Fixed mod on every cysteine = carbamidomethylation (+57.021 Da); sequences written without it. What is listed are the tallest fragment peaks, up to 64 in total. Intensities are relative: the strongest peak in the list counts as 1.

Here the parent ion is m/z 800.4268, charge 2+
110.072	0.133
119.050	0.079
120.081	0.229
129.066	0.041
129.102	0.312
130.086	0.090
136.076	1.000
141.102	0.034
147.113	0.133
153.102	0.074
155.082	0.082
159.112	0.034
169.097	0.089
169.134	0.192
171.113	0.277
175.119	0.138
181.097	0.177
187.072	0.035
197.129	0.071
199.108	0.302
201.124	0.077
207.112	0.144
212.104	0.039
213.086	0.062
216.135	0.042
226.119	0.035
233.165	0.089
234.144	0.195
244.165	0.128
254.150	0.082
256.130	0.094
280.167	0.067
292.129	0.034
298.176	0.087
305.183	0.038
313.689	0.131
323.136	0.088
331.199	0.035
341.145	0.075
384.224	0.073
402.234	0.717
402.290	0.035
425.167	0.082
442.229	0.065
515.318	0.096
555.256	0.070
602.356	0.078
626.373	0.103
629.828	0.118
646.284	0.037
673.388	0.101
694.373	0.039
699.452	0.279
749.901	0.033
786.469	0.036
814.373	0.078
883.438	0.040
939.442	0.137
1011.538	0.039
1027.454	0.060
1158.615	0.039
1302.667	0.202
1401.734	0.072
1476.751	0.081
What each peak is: imm(F) 120.081, int(GA) 129.066, y1-H2O 129.102, y1-NH3 130.086, int(PA-CO) 141.102, y1 147.113, int(PA) 169.097, int(PV-CO) 169.134, a2 171.113, b2-H2O 181.097, int(PV) 197.129, b2 199.108, int(SL) 201.124, y2-H2O 216.135, y2 234.144, int(PVG) 254.150, int(PAS) 256.130, b3-H2O 280.167, int(GSF) 292.129, b3 298.176, y3 305.183, y4-H2O 384.224, y4 402.234, b5 442.229, y5 515.318, y6 602.356, y7 673.388, y16²⁺ 749.901, y8 786.469, b9 814.373, y11 1011.538, y12 1158.615, y14 1302.667, y15 1401.734
Proposed peptide: TPVGSFN(-nh3)GALASLPASK
Chance of being right: 0.70
Observed mass: 1598.839 Da

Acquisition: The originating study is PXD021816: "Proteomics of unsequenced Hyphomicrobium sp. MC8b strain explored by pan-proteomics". The sample analysed here came from Hyphomicrobium sp. MC8b. Conditions of this sample: strain: MC8b; material: cells; medium: mineral minimal medium; time: exponential phase; genome: PRJEB40967. Proteolysis: trypsin. The peptides were measured on Q Exactive HF.